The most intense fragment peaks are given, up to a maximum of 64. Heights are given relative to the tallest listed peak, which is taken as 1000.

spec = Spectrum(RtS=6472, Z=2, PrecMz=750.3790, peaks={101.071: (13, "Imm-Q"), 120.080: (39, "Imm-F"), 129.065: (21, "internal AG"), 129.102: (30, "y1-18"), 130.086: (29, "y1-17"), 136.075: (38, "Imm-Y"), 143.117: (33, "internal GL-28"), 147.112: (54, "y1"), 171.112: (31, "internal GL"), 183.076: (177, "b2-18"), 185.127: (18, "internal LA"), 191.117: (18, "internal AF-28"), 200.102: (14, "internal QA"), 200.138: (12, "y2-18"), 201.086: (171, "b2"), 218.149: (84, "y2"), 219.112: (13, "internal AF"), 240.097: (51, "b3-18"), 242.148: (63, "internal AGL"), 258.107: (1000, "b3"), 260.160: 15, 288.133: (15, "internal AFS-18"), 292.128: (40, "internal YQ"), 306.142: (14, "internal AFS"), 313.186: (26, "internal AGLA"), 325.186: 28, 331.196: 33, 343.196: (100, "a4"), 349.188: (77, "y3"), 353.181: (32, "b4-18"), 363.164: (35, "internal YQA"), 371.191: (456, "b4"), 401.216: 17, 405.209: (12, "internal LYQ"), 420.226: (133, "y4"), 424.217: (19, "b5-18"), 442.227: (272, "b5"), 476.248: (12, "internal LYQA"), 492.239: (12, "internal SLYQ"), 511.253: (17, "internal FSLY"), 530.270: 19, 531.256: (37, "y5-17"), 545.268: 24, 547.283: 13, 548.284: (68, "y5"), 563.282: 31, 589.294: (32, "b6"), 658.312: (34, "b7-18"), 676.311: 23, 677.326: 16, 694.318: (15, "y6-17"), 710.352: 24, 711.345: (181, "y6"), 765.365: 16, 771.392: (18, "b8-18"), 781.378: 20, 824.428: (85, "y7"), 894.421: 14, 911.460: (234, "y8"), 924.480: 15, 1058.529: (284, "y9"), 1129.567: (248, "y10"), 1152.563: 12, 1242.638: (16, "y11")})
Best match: (ac)-SAGLAFSLYQAMAK (confidence 99%)
Molecular formula: C68H106N16O20S
Species: Homo sapiens

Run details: The sample material stems from Homo sapiens. Sample details: material: cultured cells; method: SILAC triplex (light, medium, heavy), Q Exactive HCD DDA; mixed cell types: embryonic stem cells, embryonic stem cell-derived MSC, bone marrow-derived MSC; extract: nuclear protein fraction; fraction: 11. Protease for the digest: trypsin. The technique used to fragment the peptides was HCD.